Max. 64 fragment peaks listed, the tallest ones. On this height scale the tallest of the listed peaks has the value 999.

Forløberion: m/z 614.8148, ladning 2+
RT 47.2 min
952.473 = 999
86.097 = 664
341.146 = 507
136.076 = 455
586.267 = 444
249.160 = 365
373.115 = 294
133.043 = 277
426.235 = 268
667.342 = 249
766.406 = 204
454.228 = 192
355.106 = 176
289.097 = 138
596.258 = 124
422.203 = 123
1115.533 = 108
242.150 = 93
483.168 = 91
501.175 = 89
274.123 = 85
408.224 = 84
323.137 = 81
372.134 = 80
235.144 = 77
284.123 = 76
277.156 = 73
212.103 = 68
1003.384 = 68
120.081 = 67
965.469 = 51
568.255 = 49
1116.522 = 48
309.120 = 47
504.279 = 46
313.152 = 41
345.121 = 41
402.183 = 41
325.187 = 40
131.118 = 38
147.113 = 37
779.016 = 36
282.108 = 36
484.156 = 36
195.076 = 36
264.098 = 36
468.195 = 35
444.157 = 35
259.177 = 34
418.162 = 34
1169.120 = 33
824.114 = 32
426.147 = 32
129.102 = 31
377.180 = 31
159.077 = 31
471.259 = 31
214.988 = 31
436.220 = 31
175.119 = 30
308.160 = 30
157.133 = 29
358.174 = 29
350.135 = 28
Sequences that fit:
  LYGEVYEISR [99%]
Formula: C56H85N13O18; Monoisotopic mass: 1227.6136 Da; Precursor error: +1.2 ppm; Share of listed intensity explained: 41%; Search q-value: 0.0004
Annotation:
952.473 = 999 y8+
86.097 = 664 immonium L/I
341.146 = 507 unknown
136.076 = 455 immonium Y
586.267 = 444 unknown
249.160 = 365 a2+
373.115 = 294 unknown
133.043 = 277 unknown
426.235 = 268 unknown
667.342 = 249 y5+
766.406 = 204 y6+
454.228 = 192 unknown
355.106 = 176 unknown
289.097 = 138 unknown
596.258 = 124 unknown
422.203 = 123 unknown
1115.533 = 108 y9+
242.150 = 93 unknown
483.168 = 91 unknown
501.175 = 89 unknown
274.123 = 85 unknown
408.224 = 84 unknown
323.137 = 81 unknown
372.134 = 80 unknown
235.144 = 77 unknown
284.123 = 76 unknown
277.156 = 73 b2+
212.103 = 68 unknown
1003.384 = 68 unknown
120.081 = 67 unknown
965.469 = 51 unknown
568.255 = 49 unknown
1116.522 = 48 unknown
309.120 = 47 unknown
504.279 = 46 y4+
313.152 = 41 unknown
345.121 = 41 unknown
402.183 = 41 unknown
325.187 = 40 unknown
131.118 = 38 unknown
147.113 = 37 unknown
779.016 = 36 unknown
282.108 = 36 unknown
484.156 = 36 unknown
195.076 = 36 unknown
264.098 = 36 unknown
468.195 = 35 unknown
444.157 = 35 unknown
259.177 = 34 unknown
418.162 = 34 unknown
1169.120 = 33 unknown
824.114 = 32 unknown
426.147 = 32 unknown
129.102 = 31 unknown
377.180 = 31 unknown
159.077 = 31 unknown
471.259 = 31 unknown
214.988 = 31 unknown
436.220 = 31 unknown
175.119 = 30 y1+
308.160 = 30 unknown
157.133 = 29 unknown
358.174 = 29 unknown
350.135 = 28 int YGE

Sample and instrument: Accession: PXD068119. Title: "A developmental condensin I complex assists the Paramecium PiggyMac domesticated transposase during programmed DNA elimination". Material from Paramecium tetraurelia was analysed. The study asks how the Paramecium PiggyMac (Pgm) domesticated transposase and its PgmL partners are targeted during programmed DNA elimination. Proximity labelling proteomes of Pgm and PgmL4a revealed condensin I subunits, and immunoprecipitations of a developmental condensin tested its physical links to the cleavage machinery. Digestion of the proteins employed trypsin. Tandem mass spectra were obtained on timsTOF Pro 2.